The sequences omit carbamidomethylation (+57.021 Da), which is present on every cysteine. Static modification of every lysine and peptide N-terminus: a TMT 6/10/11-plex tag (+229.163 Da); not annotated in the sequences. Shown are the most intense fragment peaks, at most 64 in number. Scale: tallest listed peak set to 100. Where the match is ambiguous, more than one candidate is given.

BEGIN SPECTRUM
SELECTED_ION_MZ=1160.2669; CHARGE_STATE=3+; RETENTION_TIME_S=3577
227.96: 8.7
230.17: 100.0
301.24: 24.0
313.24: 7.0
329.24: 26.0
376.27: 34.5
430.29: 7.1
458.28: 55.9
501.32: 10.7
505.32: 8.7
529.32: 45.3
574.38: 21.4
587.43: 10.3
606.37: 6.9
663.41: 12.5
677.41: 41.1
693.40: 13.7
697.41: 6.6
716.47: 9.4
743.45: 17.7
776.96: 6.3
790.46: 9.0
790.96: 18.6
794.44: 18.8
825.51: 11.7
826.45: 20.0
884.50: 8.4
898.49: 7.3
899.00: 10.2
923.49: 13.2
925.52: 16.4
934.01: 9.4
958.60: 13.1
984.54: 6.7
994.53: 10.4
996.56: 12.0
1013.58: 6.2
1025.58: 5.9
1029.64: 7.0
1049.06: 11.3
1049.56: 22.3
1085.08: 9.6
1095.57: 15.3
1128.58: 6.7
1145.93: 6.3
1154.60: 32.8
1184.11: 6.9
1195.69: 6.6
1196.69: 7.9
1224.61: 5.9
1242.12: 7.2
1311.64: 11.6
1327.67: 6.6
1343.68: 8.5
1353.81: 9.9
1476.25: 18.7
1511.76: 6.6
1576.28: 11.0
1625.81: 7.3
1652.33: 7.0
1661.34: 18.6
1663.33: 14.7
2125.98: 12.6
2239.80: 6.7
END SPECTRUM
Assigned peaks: 376.27 y1 | 505.32 y2 | 606.37 y3 | 693.40 y4 | 794.44 y5 | 923.49 y6 | 994.53 y7 | 1095.57 y8 | 1224.61 y9 | 1311.64 y10 | 2125.98 y18 | 1242.12 y19^2 | 329.24 b1 | 458.28 b2 | 529.32 b3 | 697.41 b5 | 826.45 b6 | 925.52 b7 | 996.56 b8 | 1353.81 b9 | 677.41 b9^2 | 790.46 b11^2 | 898.49 b13^2 | 934.01 b14^2 | 984.54 b15^2 | 1049.06 b16^2 | 1184.11 b19-NH3^2 | 301.24 a1 | 430.29 a2 | 501.32 a3 | 1154.60 prec-NH3^3 | 825.51 internal PAEVAK | 230.17 tag ion | 899.00 b13^2 13C | 1049.56 b16^2 13C
Proposed sequence: VEAPAEVAKPESEATEASETAETSTEK
Certainty: almost certain, 99%
Modified residues: only the fixed ones; Bonds covered: 23 of 26; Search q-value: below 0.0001; Order not shown by the fragments: P4-A5, P10-E11, S12-E13

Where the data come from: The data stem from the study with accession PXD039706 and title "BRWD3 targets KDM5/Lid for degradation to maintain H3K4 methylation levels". The sample was sourced from Drosophila melanogaster. 18-24 h embryos lysed in NP40 buffer; anti-HA magnetic bead IP; methanol/chloroform precipitation, trypsin digestion, TMT10plex labelling, pooled; MudPIT (C18/SCX) nanoLC-MS/MS with data-dependent HCD on Orbitrap. The digest was prepared with trypsin. How were the spectra acquired? On Orbitrap Fusion, using HCD.